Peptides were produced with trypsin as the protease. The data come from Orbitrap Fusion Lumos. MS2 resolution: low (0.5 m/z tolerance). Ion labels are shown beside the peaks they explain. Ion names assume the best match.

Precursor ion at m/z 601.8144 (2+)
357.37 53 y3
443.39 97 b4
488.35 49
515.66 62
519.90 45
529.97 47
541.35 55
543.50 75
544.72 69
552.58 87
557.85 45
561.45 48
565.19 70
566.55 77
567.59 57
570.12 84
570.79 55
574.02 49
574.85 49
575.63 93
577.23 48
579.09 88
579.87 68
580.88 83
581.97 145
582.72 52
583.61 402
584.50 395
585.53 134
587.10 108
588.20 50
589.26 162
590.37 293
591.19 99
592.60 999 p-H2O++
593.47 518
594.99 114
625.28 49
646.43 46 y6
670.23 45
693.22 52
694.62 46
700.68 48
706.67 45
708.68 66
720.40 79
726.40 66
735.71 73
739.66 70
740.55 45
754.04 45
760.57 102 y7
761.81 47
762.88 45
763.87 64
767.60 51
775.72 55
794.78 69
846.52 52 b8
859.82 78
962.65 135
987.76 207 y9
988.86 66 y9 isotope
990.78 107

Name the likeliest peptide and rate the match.
SQQVNMSAPLK, 99%

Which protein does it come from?
glycine--tRNA ligase (SELMODRAFT_268427, D8SD08), residues 316 to 326; number of other genes with the same peptide: 1.